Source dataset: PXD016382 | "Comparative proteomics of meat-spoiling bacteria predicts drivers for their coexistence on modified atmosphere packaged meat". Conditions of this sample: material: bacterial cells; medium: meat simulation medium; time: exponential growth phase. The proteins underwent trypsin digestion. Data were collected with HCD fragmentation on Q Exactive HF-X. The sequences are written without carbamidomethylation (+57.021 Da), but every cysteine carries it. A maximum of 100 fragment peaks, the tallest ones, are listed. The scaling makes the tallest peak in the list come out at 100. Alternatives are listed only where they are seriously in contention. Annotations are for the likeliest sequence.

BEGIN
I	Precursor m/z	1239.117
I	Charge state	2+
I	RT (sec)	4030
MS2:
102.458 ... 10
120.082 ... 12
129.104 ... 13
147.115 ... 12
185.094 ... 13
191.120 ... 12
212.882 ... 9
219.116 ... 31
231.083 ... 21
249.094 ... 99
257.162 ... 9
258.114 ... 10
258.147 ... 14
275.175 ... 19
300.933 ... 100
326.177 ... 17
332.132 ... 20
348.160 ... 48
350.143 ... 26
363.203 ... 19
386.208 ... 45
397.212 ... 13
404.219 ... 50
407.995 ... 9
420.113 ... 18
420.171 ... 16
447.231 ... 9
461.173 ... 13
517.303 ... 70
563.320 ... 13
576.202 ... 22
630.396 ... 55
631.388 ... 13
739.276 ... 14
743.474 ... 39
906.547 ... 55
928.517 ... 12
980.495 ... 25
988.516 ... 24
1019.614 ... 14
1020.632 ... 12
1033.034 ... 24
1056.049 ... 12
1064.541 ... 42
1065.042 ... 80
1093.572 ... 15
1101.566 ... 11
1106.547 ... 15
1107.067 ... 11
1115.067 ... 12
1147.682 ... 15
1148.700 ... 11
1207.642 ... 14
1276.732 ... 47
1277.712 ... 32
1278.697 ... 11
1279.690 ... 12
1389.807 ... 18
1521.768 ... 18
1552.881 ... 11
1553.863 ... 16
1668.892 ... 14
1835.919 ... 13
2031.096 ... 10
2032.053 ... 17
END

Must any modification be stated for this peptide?
Yes, it carries oxidation on M1 and oxidation on M6.

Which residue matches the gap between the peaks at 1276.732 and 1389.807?
Observed 113.075, residue mass 113.084, matched to leucine or isoleucine (L/I).

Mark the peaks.
y(1): 147.115
y(2): 275.175
y(3): 404.219
y(4): 517.303
y(5): 630.396
y(6): 743.474
y(7): 906.547
y(8): 1019.614
y(9): 1147.682
y(10): 1276.732
y(11): 1389.807
y(12): 1552.881
y(17)^2: 1064.541
y(18)^2: 1115.067
b(2): 249.094
b(3): 350.143
y(1)-H2O: 129.104
y(2)-H2O: 257.162
y(2)-NH3: 258.147
y(3)-H2O: 386.208
y(18)-NH3^2: 1106.547
b(2)-CH4SO: 185.094
b(2)-H2O: 231.083
b(3)-H2O: 332.132
internal PSM[+15.9949]E: 461.173
internal PSM[+15.9949]ED: 576.202
y(17)^2 iso1: 1065.042

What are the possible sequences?
M[+15.9949]TTPSM[+15.9949]EDYIEQIYLLIEQK (almost certain)
Apparently also in the isolation window: AFEVPVEAINEALLGCTVSISTR, 2+, precursor 1238.67. Ions: b(2) 219.116, b(3) 348.160, y(3) 363.203, b(4) 447.231, y(5) 563.320, y(9) 980.495